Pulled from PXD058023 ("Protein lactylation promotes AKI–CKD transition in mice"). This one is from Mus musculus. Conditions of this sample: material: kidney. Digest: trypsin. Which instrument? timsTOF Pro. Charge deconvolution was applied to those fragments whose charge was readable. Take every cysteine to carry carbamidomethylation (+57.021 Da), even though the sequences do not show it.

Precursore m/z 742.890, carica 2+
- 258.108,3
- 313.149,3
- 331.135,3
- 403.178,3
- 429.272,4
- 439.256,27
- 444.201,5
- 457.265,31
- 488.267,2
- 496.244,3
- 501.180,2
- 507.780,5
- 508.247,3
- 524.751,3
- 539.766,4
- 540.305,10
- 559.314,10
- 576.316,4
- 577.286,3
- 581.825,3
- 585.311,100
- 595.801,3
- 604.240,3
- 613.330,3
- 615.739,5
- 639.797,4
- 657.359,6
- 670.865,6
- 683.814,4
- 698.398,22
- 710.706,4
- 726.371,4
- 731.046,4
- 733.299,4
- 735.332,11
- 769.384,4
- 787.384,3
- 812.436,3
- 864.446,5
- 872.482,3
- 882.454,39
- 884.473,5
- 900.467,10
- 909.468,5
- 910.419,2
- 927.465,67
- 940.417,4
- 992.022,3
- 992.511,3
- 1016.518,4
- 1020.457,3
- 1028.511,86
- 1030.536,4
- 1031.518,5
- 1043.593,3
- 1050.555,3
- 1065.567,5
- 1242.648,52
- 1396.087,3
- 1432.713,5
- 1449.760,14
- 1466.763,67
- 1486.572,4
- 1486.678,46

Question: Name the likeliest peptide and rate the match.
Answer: ELK[+86.0368]TDNLPNQAR 90%

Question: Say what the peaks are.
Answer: 585.31 (y5) | 1028.51 (y9) | 927.47 (y8) | 1242.65 (y10) | 882.45 (b7-H2O) | 457.27 (b3) | 439.26 (b3-H2O) | 698.40 (y6) | 900.47 (b7) | 540.31 (b4-H2O) | 429.27 (a3) | 812.44 (y7) | 787.38 (b6)

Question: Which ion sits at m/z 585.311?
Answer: What appears at m/z 585.311 is y5, namely the last 5 residues (PNQAR), charge 1+.

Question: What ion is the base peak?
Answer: Assignment for m/z 585.311: y5, i.e. the last 5 residues (PNQAR), charge 1+.

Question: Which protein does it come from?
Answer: Polypyrimidine tract-binding protein 3 (Ptbp3, Q8BHD7), residues 106 to 117.